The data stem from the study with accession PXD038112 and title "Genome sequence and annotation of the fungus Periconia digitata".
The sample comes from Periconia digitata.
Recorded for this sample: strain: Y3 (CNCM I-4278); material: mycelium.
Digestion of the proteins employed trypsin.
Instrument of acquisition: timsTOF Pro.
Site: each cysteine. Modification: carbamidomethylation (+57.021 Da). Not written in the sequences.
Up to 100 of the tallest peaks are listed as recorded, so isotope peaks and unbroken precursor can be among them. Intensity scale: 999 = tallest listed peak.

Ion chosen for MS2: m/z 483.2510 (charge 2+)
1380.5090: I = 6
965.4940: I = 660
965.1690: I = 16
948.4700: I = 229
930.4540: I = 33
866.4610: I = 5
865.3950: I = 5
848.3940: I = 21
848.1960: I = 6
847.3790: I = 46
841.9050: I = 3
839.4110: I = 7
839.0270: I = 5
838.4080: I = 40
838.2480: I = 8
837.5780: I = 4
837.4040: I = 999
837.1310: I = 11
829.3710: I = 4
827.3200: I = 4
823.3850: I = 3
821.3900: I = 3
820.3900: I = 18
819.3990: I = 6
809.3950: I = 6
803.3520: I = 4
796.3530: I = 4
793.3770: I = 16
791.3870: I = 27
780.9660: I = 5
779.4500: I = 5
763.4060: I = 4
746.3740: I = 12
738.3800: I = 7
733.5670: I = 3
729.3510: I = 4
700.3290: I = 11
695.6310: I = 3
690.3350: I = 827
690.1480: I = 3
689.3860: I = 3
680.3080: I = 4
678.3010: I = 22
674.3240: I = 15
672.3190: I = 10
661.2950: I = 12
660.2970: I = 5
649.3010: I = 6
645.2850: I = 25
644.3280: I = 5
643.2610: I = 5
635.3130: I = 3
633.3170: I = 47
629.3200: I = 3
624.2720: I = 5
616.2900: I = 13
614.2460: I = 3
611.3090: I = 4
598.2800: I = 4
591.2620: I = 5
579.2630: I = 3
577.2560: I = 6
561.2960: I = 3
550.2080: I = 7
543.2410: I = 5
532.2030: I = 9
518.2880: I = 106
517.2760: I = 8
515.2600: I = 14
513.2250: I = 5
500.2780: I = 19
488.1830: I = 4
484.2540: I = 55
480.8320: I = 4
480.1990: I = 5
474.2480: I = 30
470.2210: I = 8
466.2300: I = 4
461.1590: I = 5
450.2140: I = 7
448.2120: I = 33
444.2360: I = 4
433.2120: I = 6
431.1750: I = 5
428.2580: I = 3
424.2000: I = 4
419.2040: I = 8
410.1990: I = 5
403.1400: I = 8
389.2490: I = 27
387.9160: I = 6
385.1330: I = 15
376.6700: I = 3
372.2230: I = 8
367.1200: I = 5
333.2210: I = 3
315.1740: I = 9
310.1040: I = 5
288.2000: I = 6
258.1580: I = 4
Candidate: KFGDETIR (99%)
Mods: none
Explained intensity: 78%
Cleavages seen: 7 of 7
Species: Periconia digitata
Measured neutral mass: 964.487 Da
Residues the ladder does not order: none
Marked peaks:
288.20,y(2)
389.25,y(3)
518.29,y(4)
633.32,y(5)
690.34,y(6)
837.40,y(7)
419.20,y(7)^2
448.21,b(4)
577.26,b(5)
678.30,b(6)
791.39,b(7)
372.22,y(3)-NH3
500.28,y(4)-H2O
616.29,y(5)-NH3
672.32,y(6)-H2O
819.40,y(7)-H2O
410.20,y(7)-H2O^2
258.16,b(2)-H2O
315.17,b(3)-H2O
660.30,b(6)-H2O
474.25,precursor-H2O^2
965.49,precursor
403.14,int. GDET
838.41,y(7) 13C
839.41,y(7) 13C2